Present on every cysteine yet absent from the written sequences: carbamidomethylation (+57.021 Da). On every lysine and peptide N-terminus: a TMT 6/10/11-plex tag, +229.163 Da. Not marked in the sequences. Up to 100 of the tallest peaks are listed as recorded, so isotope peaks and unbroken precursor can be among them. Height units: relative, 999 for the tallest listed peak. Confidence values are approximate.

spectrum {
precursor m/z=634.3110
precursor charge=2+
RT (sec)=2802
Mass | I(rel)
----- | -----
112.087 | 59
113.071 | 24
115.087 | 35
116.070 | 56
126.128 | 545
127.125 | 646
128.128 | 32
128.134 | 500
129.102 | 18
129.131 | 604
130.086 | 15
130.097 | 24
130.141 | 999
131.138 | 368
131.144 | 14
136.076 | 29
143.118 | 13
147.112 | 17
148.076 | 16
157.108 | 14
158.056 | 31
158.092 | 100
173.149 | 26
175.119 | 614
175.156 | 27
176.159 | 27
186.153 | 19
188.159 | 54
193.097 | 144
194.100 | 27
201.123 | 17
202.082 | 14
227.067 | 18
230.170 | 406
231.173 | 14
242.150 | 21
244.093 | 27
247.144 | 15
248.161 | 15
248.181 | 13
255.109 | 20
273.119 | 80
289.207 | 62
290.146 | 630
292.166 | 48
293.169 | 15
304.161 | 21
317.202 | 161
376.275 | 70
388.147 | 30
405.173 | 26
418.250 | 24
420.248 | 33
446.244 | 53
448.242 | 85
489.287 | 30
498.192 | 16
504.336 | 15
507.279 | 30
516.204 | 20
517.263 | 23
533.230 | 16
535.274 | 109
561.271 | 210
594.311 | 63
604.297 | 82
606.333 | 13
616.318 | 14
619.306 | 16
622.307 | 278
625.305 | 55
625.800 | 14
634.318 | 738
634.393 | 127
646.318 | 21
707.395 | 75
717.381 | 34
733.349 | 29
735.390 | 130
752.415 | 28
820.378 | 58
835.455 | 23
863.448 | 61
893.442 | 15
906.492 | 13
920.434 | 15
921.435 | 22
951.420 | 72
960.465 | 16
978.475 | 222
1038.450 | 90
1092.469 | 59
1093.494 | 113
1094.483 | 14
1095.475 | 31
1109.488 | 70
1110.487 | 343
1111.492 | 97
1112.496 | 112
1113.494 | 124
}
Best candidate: SMSSLQDDR
Posterior probability: 99%
Other possibilities: nothing close
Mods: only the fixed ones
Molecular formula: C47[13C]4H87N14[15N]O20S
Calculated monoisotopic mass: 1266.6077 Da
Precursor error: -0.2 ppm
Bonds covered: 8 of 8
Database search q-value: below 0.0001
Source protein: Golgin subfamily B member 1 (GOLGB1, Q14789)
Protein positions: 2193-2201
Taxon: Homo sapiens
Annotated peaks: 112.087 [imm R-NH3] | 126.128 [reporter ion] | 127.125 [reporter ion] | 128.128 [reporter ion] | 128.134 [reporter ion] | 129.131 [reporter ion] | 130.141 [reporter ion] | 131.138 [reporter ion] | 131.144 [reporter ion] | 157.108 [y(1)-H2O+] | 158.092 [y(1)-NH3+] | 175.119 [y(1)+] | 201.123 [internal-SL] | 230.170 [cleaved tag] | 231.173 [cleaved tag M+1] | 242.150 [internal-LQ] | 244.093 [internal-QD] | 273.119 [y(2)-NH3+] | 289.207 [a(1)+] | 290.146 [y(2)+] | 317.202 [b(1)+] | 388.147 [y(3)-NH3+] | 405.173 [y(3)+] | 420.248 [a(2)+] | 448.242 [b(2)+] | 507.279 [a(3)+] | 516.204 [y(4)-NH3+] | 517.263 [b(3)-H2O+] | 533.230 [y(4)+] | 535.274 [b(3)+] | 594.311 [a(4)+] | 604.297 [b(4)-H2O+] | 622.307 [b(4)+] | 625.305 [precursor-H2O++] | 646.318 [y(5)+] | 707.395 [a(5)+] | 717.381 [b(5)-H2O+] | 733.349 [y(6)+] | 735.390 [b(5)+] | 820.378 [y(7)+] | 835.455 [a(6)+] | 863.448 [b(6)+] | 951.420 [y(8)+] | 960.465 [b(7)-H2O+] | 978.475 [b(7)+] | 1093.494 [b(8)+]

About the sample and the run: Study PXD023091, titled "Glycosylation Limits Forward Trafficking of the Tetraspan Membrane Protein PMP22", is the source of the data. Sample species: Homo sapiens. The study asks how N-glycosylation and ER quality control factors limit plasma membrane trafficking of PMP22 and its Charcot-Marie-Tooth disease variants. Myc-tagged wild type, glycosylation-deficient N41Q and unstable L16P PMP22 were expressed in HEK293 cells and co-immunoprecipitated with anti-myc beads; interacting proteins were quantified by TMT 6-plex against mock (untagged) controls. Conditions of this sample: strain: HEK293; material: cell lysate; treatment: anti-myc co-immunoprecipitation (PMP22 bait); extract: anti-myc immunoprecipitate; method: TMT 6-plex, MudPIT LC-MS/MS. The protein sample was treated with trypsin for digestion. The data were collected using HCD fragmentation.